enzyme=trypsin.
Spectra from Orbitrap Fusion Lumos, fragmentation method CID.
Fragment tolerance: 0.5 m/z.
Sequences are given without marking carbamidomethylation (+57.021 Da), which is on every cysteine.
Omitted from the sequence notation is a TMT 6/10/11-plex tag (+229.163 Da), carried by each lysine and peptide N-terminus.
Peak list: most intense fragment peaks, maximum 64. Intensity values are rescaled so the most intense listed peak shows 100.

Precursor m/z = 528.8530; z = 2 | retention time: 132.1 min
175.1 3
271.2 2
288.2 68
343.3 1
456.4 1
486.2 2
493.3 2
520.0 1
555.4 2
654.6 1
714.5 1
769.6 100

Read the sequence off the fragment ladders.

With a charge of 2+, the precursor at m/z 528.8530 amounts to 1055.691 Da as a neutral molecule.

y-ion ladder, read starting at the C-terminus, from H2O plus a proton (19.018):
y1 175.1: +156.1 = R
y2 288.2: +113.1 = L/I
y ion 714.5: +426.3 = a stretch that the mass alone does not identify
Remaining mass between the last y ion and MH+: 342.2 = L/I with the terminal +229.16

From a start of one proton (1.007), the b ions read from the N-terminal end:
b1 343.3: +342.3 = L/I with the terminal +229.16
b2 456.4: +113.1 = L/I
b3 555.4: +99.0 = V
b5 769.6: +214.2 = tentatively D + V, or L/I + T, order unknown
How far from the last b ion to MH+ minus water? 269.1 = tentatively L/I + R, order unknown

The steps fix LLV<214.2>LR, where a mass stands for residues that they leave open. L = Leu or Ile.

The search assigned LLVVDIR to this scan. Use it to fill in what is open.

Gap 214.2 -> VD (214.095)
The whole peptide comes to 1055.691 Da, against 1055.691 measured.

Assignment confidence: 0.98
Marked peaks: 175.1 -> y1+ | 271.2 -> y2-NH3+ | 288.2 -> y2+ | 343.3 -> b1+ | 456.4 -> b2+ | 555.4 -> b3+ | 714.5 -> y6+ | 769.6 -> b5+